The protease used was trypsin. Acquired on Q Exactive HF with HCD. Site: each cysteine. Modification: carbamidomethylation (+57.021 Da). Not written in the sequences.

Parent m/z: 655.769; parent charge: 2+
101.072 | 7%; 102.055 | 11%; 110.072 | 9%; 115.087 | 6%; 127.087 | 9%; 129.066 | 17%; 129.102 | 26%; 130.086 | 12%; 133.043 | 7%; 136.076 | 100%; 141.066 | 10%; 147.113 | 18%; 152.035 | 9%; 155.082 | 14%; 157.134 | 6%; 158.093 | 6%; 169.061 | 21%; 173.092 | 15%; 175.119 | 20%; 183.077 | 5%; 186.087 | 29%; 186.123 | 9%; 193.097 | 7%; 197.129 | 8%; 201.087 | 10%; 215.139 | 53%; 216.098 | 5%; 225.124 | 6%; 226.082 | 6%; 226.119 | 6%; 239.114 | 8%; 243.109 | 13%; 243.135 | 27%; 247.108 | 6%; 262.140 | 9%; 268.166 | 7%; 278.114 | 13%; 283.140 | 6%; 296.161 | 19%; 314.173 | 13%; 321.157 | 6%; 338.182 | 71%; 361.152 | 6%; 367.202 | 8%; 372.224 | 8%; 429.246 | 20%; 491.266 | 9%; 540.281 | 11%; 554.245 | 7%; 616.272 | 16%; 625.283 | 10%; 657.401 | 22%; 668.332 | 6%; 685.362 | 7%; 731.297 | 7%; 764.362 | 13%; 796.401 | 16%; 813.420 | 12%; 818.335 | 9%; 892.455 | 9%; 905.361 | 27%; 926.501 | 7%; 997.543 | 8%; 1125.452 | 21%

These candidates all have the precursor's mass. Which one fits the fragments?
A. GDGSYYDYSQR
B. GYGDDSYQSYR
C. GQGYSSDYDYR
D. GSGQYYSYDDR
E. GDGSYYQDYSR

Candidate C: GQGYSSDYDYR.

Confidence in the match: high, 99%
Peak identities:
136.076 Y immonium
338.182 y2
186.087 b2
905.361 y7
169.061 b2-NH3
1125.452 y9
175.119 y1
616.272 y4
243.109 b3
818.335 y6
101.072 Q immonium
731.297 y5
321.157 y2-NH3
158.093 a2
226.082 b3-NH3